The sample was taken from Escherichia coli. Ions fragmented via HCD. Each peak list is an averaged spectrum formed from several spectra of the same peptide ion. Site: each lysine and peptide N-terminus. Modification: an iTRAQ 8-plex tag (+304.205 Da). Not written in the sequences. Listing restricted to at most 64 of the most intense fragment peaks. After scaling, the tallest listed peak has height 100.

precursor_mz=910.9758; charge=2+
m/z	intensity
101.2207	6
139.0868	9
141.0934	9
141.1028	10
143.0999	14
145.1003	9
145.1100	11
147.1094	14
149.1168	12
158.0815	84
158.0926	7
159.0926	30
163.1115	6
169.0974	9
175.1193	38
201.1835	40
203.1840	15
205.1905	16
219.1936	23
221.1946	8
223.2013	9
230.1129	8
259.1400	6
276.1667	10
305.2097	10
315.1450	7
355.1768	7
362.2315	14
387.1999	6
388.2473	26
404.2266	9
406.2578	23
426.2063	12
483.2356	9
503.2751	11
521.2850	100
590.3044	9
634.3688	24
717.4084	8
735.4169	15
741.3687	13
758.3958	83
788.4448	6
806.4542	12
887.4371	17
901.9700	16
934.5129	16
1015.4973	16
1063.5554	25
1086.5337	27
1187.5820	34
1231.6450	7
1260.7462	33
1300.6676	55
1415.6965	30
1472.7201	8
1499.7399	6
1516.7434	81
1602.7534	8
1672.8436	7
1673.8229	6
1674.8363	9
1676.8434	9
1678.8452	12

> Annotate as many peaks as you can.
175.1193 is y1 | 276.1667 is y2 | 404.2266 is y3 | 590.3044 is y4 | 758.3958 is y6 | 887.4371 is y7 | 1015.4973 is y8 | 1086.5337 is y9 | 1187.5820 is y10 | 1300.6676 is y11 | 1415.6965 is y12 | 406.2578 is b1 | 521.2850 is b2 | 634.3688 is b3 | 735.4169 is b4 | 806.4542 is b5 | 934.5129 is b6 | 1063.5554 is b7 | 1231.6450 is b9 | 158.0926 is y1-NH3 | 259.1400 is y2-NH3 | 387.1999 is y3-NH3 | 741.3687 is y6-NH3 | 503.2751 is b2-H2O | 717.4084 is b4-H2O | 788.4448 is b5-H2O | 901.9700 is p-H2O++ | 141.1028 is int PA-CO | 169.0974 is int PA | 230.1129 is int QT | 315.1450 is int WQ | 355.1768 is int PAW | 483.2356 is int PAWQ | 159.0926 is imm. W | 305.2097 is tag ion

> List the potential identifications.
TDLTAQEPAWQTR
Conf.: near certain

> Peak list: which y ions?
y1, y2, y3, y4, y6, y7, y8, y9, y10, y11 and y12.

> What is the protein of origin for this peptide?
NADH-quinone oxidoreductase subunit C/D (nuoC, P33599), residues 2 to 14.